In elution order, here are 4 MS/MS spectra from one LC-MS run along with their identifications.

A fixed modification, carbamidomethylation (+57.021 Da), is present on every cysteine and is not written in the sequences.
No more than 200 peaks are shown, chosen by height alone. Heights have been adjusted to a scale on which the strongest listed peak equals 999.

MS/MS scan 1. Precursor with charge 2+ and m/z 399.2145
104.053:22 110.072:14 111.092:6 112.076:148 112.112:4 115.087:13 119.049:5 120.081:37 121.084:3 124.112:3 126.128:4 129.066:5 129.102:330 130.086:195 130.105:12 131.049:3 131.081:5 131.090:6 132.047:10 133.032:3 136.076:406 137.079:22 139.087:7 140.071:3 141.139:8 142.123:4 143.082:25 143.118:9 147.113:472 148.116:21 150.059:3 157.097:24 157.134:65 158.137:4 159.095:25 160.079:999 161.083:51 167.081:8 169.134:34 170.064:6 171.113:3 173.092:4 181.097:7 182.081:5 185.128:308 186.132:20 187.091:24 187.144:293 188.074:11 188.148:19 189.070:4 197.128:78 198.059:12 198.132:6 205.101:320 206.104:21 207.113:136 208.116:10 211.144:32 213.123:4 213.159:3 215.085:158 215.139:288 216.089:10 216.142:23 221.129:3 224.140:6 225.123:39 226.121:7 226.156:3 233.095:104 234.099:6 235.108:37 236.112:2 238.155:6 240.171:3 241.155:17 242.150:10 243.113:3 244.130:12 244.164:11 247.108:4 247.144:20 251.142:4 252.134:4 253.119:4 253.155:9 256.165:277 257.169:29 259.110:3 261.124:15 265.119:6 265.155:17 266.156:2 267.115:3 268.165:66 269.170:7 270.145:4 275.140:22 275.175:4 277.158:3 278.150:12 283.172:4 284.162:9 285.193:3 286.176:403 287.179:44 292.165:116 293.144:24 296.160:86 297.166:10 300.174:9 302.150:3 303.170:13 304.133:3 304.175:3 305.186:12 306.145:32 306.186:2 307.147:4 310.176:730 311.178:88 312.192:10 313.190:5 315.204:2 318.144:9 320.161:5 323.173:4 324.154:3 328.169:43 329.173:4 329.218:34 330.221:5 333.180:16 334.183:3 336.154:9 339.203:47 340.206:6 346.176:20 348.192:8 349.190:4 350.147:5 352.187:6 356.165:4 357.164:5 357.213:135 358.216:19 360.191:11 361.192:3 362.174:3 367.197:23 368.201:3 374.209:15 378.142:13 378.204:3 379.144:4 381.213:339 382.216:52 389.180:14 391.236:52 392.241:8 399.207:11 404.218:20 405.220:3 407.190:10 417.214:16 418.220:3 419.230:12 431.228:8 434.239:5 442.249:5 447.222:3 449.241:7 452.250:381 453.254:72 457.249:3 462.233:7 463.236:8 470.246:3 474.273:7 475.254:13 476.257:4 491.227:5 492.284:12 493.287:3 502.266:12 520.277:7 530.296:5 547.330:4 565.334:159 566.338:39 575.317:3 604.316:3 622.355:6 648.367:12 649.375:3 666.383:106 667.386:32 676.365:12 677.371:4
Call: MTLAAYK (prob. 99%)
Formula: C36H60N8O10S
Annotated peaks:
| m/z | ion |
|---|---|
| 104.053 | imm M |
| 115.087 | int AA-28 |
| 129.102 | y1-18 |
| 130.086 | y1-17 |
| 130.105 | y1-18 13C |
| 136.076 | imm Y |
| 137.079 | imm Y 13C |
| 143.082 | int AA |
| 147.113 | y1 |
| 148.116 | y1 13C |
| 157.134 | int LA-28 |
| 158.137 | int LA-28 13C |
| 185.128 | int LA |
| 186.132 | int LA 13C |
| 187.144 | int TL-28 |
| 188.148 | int TL-28 13C |
| 197.128 | int TL-18 |
| 198.132 | int TL-18 13C |
| 205.101 | a2 |
| 206.104 | a2 13C |
| 207.113 | int AY-28 |
| 208.116 | int AY-28 13C |
| 215.085 | b2-18 |
| 215.139 | int TL |
| 216.089 | b2-18 13C |
| 216.142 | int TL 13C |
| 233.095 | b2 |
| 234.099 | b2 13C |
| 235.108 | int AY |
| 236.112 | int AY 13C |
| 256.165 | int LAA |
| 257.169 | int LAA 13C |
| 268.165 | int TLA-18 |
| 269.170 | int TLA-18 13C |
| 283.172 | y5^2+ |
| 286.176 | int TLA |
| 287.179 | int TLA 13C |
| 292.165 | y2-18 |
| 306.145 | int AAY |
| 307.147 | int AAY 13C |
| 310.176 | y2 |
| 311.178 | y2 13C |
| 328.169 | b3-18 |
| 329.173 | b3-18 13C |
| 346.176 | b3 |
| 357.213 | int TLAA |
| 358.216 | int TLAA 13C |
| 381.213 | y3 |
| 382.216 | y3 13C |
| 417.214 | b4 |
| 418.220 | b4 13C |
| 419.230 | int LAAY |
| 434.239 | y4-18 |
| 452.250 | y4 |
| 453.254 | y4 13C |
| 470.246 | b5-18 |
| 565.334 | y5 |
| 566.338 | y5 13C |
| 648.367 | y6-18 |
| 649.375 | y6-18 13C |
| 666.383 | y6 |
| 667.386 | y6 13C |

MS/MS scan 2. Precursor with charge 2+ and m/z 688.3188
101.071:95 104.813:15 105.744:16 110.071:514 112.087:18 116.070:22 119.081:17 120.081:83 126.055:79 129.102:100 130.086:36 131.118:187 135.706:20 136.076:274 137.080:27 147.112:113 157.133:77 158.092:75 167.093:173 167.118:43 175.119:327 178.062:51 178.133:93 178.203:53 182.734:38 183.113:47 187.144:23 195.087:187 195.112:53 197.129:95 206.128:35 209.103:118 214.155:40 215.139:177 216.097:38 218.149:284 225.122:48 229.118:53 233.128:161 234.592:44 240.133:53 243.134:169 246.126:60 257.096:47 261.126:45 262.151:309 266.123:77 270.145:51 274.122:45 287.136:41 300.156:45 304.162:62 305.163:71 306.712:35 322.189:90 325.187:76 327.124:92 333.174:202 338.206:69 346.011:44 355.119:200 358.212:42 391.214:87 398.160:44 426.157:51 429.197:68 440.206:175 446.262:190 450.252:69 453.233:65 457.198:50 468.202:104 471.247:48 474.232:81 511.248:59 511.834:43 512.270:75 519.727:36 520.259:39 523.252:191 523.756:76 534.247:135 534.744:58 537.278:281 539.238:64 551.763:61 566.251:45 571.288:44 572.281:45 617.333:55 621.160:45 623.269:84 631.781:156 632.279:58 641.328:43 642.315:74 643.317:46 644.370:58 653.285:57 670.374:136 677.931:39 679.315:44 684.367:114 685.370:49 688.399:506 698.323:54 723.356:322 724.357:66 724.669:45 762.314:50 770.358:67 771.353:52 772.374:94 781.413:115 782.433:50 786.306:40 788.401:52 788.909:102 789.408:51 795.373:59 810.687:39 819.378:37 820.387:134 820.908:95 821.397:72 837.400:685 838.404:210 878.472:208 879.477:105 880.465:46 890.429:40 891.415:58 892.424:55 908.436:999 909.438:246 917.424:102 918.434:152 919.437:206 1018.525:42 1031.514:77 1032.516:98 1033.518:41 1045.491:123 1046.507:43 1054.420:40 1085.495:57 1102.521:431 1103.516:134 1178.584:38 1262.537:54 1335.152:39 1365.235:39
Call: LCGHANWSQFR (prob. 99%)
Formula: C60H86N20O16S
Annotated peaks:
| m/z | ion |
|---|---|
| 101.071 | imm Q |
| 110.071 | imm H |
| 112.087 | imm R-17 |
| 120.081 | imm F |
| 158.092 | y1-17 |
| 167.093 | int GH-28 |
| 175.119 | y1 |
| 195.087 | int GH |
| 209.103 | int HA |
| 216.097 | int SQ |
| 246.126 | a2 |
| 266.123 | int GHA |
| 274.122 | b2 |
| 305.163 | y2-17 |
| 322.189 | y2 |
| 355.119 | int CGH |
| 426.157 | int CGHA |
| 440.206 | a4 |
| 450.252 | y3 |
| 468.202 | b4 |
| 511.248 | a5 |
| 523.252 | y8^2+ |
| 523.756 | y8^2+ 13C |
| 537.278 | y4 |
| 539.238 | b5 |
| 551.763 | y9^2+ |
| 623.269 | y10-17^2+ |
| 631.781 | y10^2+ |
| 632.279 | y10^2+ 13C |
| 653.285 | b6 |
| 679.315 | precursor-18^2+ |
| 723.356 | y5 |
| 724.357 | y5 13C |
| 837.400 | y6 |
| 838.404 | y6 13C |
| 890.429 | y7-18 |
| 891.415 | y7-17 |
| 892.424 | y7-17 13C |
| 908.436 | y7 |
| 909.438 | y7 13C |
| 1045.491 | y8 |
| 1085.495 | y9-17 |
| 1102.521 | y9 |
| 1103.516 | y9 13C |
| 1262.537 | y10 |

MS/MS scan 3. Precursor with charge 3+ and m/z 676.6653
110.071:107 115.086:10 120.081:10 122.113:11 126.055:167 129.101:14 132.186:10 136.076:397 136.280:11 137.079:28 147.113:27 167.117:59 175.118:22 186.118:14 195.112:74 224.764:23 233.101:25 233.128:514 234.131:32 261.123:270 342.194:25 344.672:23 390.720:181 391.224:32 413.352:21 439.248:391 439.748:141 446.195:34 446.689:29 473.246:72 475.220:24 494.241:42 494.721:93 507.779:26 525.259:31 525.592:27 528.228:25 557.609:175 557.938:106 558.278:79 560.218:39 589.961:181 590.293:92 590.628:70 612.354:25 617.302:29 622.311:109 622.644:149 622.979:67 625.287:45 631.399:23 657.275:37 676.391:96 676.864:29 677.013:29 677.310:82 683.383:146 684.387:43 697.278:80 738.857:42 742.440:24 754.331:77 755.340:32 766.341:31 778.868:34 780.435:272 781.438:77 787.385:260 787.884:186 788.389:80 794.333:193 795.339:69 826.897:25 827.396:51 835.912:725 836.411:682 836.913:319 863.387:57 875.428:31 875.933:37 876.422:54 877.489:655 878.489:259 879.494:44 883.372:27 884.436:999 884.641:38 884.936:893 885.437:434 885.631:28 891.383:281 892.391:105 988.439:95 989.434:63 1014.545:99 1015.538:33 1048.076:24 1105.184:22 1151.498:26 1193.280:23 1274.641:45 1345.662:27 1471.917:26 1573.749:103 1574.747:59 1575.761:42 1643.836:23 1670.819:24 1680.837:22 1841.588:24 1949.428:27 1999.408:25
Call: YPPPPMAMEHPPPLPNSR (prob. 99%)
Formula: C92H138N24O24S2
Annotated peaks:
| m/z | ion |
|---|---|
| 110.071 | imm H |
| 136.076 | imm Y |
| 137.079 | imm Y 13C |
| 167.117 | int PP-28 |
| 175.118 | y1 |
| 195.112 | int PP |
| 233.128 | a2 |
| 234.131 | a2 13C |
| 261.123 | b2 |
| 342.194 | y6^2+ |
| 390.720 | y7^2+ |
| 391.224 | y7^2+ 13C |
| 439.248 | y8^2+ |
| 439.748 | y8^2+ 13C |
| 473.246 | y4 |
| 494.241 | int PPPMA |
| 507.779 | y9^2+ |
| 528.228 | int PPMAM |
| 557.609 | y15^3+ |
| 560.218 | int PMAME |
| 589.961 | y16^3+ |
| 590.293 | y16^3+ 13C |
| 590.628 | y16^3+ 13C2 |
| 622.311 | y17^3+ |
| 622.644 | y17^3+ 13C |
| 622.979 | y17^3+ 13C2 |
| 625.287 | int PPPMAM |
| 657.275 | int PPMAME |
| 683.383 | y6 |
| 684.387 | y6 13C |
| 697.278 | int PMAMEH |
| 738.857 | y13^2+ |
| 778.868 | y14-17^2+ |
| 780.435 | y7 |
| 781.438 | y7 13C |
| 787.385 | y14^2+ |
| 787.884 | y14^2+ 13C |
| 788.389 | y14^2+ 13C2 |
| 826.897 | b15^2+ |
| 827.396 | y15-17^2+ |
| 835.912 | y15^2+ |
| 836.411 | y15^2+ 13C |
| 836.913 | y15^2+ 13C2 |
| 875.428 | y16-18^2+ |
| 875.933 | y16-17^2+ |
| 877.489 | y8 |
| 878.489 | y8 13C |
| 879.494 | y8 13C2 |
| 884.436 | y16^2+ |
| 884.936 | y16^2+ 13C |
| 885.437 | y16^2+ 13C2 |
| 1014.545 | y9 |
| 1151.498 | b10 |
| 1274.641 | y11 |
| 1345.662 | y12 |
| 1573.749 | y14 |
| 1574.747 | y14 13C |
| 1575.761 | y14 13C2 |
| 1670.819 | y15 |

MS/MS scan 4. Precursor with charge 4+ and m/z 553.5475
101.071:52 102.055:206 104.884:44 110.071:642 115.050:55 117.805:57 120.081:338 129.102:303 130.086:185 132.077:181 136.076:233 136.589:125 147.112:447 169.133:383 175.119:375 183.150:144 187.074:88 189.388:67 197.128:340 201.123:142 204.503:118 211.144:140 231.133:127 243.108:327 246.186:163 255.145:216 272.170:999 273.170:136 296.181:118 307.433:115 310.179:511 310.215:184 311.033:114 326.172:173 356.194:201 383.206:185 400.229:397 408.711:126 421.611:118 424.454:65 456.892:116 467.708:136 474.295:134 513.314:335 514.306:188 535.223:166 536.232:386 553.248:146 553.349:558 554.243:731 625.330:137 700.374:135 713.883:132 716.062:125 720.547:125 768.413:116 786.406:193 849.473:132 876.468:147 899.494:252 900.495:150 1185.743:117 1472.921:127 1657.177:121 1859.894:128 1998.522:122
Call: NQLIHELMHPVLSGELQPR (prob. 90%)
Formula: C97H159N29O28S
Annotated peaks:
| m/z | ion |
|---|---|
| 101.071 | imm Q |
| 102.055 | imm E |
| 110.071 | imm H |
| 136.589 | y2^2+ |
| 175.119 | y1 |
| 243.108 | b2 |
| 255.145 | y2-17 |
| 272.170 | y2 |
| 356.194 | b3 |
| 383.206 | y3-17 |
| 400.229 | y3 |
| 513.314 | y4 |
| 625.330 | y5-17 |
| 786.406 | y7 |
| 899.494 | y8 |
| 900.495 | y8 13C |

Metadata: Conditions of this sample: run type: standard. Fragmented using HCD. Origin: chemical peptide synthesis.